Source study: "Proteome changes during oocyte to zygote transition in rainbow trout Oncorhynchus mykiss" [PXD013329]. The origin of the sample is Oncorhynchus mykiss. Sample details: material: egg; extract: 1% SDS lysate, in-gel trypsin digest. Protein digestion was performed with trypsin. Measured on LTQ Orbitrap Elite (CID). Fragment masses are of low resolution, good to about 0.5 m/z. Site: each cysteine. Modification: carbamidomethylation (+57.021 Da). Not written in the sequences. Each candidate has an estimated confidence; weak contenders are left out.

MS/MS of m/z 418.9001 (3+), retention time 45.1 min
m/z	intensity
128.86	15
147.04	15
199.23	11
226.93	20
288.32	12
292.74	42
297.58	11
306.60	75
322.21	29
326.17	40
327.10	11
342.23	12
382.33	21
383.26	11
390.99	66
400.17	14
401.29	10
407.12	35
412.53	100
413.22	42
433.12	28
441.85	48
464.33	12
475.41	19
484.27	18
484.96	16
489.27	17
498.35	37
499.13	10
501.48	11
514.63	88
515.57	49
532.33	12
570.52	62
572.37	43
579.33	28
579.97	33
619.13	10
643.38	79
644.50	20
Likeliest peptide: PETFHAAQLLK
Est. probability: 0.99
Modified residues: none
Formula: C58H91N15O16
Precursor mass error: +1.3 ppm
Explained intensity: 54%
Bonds covered: 10 of 10
Cleavage: one end was not made by the enzyme
Marked peaks:
* 147.04 = y1
* 226.93 = b2
* 297.58 = b5-H2O++
* 306.60 = b5++
* 322.21 = y6++
* 342.23 = b6++
* 390.99 = y7++
* 413.22 = precursor-H2O+++
* 441.85 = b8++
* 464.33 = y8++
* 484.27 = y4-NH3
* 489.27 = b9-H2O++
* 498.35 = b9++
* 501.48 = y4
* 514.63 = y9++
* 572.37 = y5
* 579.33 = y10++
* 643.38 = y6
* 644.50 = y6 13C